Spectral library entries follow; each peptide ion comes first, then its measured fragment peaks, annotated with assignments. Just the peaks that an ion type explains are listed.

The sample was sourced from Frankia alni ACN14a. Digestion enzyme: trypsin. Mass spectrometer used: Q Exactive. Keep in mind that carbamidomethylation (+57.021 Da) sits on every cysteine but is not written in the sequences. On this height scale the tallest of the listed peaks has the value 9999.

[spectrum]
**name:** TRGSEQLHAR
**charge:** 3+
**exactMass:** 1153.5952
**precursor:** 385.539
mass;norm. int.;annotation
84.045;3866;imm E-H2O
86.097;4013;imm L/I
101.071;1895;imm Q
102.056;1183;imm E
110.072;5441;imm H
175.119;3539;y1
192.111;5103;y3++
246.156;5422;y2
248.654;702;y4++
266.130;588;b5++
304.169;572;y5-NH3++
379.865;2364;prec-NH3+++
383.215;9999;y3
402.209;1255;b4
496.301;3316;y4
503.256;1112;a5
531.251;4386;b5
659.313;4504;b6
744.400;1320;a7
772.389;1358;b7
Posterior probability: 99%

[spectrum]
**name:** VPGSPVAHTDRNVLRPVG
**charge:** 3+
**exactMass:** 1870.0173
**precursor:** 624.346
mass;norm. int.;annotation
155.081;2040;internal PG
169.134;1420;a2
197.128;817;b2
242.114;2436;internal PGS
313.186;494;a4
341.181;587;b4
455.783;651;y8++
539.966;819;y15+++
591.323;6205;y17+++
632.351;1149;y11++
667.868;2250;y12++
717.402;1011;y13++
757.414;669;y14-NH3++
765.929;9398;y14++
800.444;484;b15++
809.445;2499;y15++
828.948;493;y16-H2O++
829.448;802;y16-NH3++
837.956;9999;y16++
886.483;3901;y17++
910.555;536;y8
Posterior probability: 99%

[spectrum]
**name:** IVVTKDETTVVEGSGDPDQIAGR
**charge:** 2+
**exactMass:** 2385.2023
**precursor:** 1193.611
mass;norm. int.;annotation
185.165;889;a2
213.160;1990;b2
230.150;1540;internal TK
232.141;756;y2
303.178;1050;y3
312.227;758;b3
413.277;865;b4
544.321;2768;y5
756.400;9999;y7
785.444;1036;b7
886.489;721;b8
928.446;843;y9
1015.479;660;y10
1038.000;778;y20++
1068.588;788;b10-H2O
1072.500;3281;y11
1086.601;990;b10
1087.543;959;y21++
1184.608;972;prec-H2O++
1185.089;751;prec-NH3++
1185.664;771;b11
1201.544;3347;y12
1300.614;4689;y13
1314.720;513;b12
1399.680;1861;y14
1500.730;1936;y15
1601.780;1716;y16
1630.817;1603;b16
1730.824;1084;y17
1845.855;2854;y18
1973.958;606;y19
Posterior probability: 99%

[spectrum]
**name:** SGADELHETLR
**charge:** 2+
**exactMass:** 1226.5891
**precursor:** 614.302
mass;norm. int.;annotation
86.097;3193;imm L/I
110.072;4663;imm H
145.061;4588;b2
175.119;6245;y1
216.098;2093;b3
245.077;1111;internal DE
328.178;2092;y5++
331.125;2475;b4
384.721;1200;y6++
389.251;2679;y3
440.237;1895;y7-H2O++
442.156;1069;b5-H2O
449.241;1256;y7++
460.168;1604;b5
500.284;1895;y4-H2O
506.755;1769;y8++
518.295;4320;y4
542.275;2543;y9++
570.785;1769;y10++
605.294;1964;prec-H2O++
655.353;9999;y5
768.438;4454;y6
897.478;2036;y7
1012.510;2227;y8
Posterior probability: 99%

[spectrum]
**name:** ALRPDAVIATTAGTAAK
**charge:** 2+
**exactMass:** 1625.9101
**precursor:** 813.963
mass;norm. int.;annotation
129.102;9115;y1-H2O
130.087;4122;y1-NH3
147.113;9999;y1
218.150;7761;y2
289.186;4573;y3
341.229;5097;b3
447.256;3975;y5
529.299;3053;y12-NH3++
546.315;6451;b11-H2O++
553.309;6926;b5
581.833;4402;b12-H2O++
619.343;3152;y7
723.415;3222;b7
804.959;6749;prec-H2O++
836.499;4914;b8
907.537;4701;b9
1008.588;2777;b10
1074.618;3016;y12
1180.675;3286;b12
1237.697;3201;b13
1338.749;3012;b14
1381.777;2474;a15
1409.771;3899;b15
1480.810;3692;b16
Posterior probability: 99%

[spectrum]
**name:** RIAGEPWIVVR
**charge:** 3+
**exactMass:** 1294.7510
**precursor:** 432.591
mass;norm. int.;annotation
102.055;817;imm E
158.093;596;y1-NH3
159.092;4394;imm W
171.149;2507;internal VV-CO
175.119;4025;y1
185.165;698;internal IV-CO
199.144;3142;internal VV
213.160;666;internal IV
256.144;1415;internal PW-CO
257.162;1146;y2-NH3
274.187;1822;y2
284.140;1904;internal PW
341.229;716;b3
373.256;7104;y3
385.240;1224;y6++
398.251;2245;b4
486.340;9442;y4
499.299;3352;a5
509.285;837;b5-H2O
527.294;9999;b5
624.347;2624;b6
672.421;3091;y5
769.472;892;y6
782.431;1722;a7
810.426;2212;b7
Posterior probability: 99%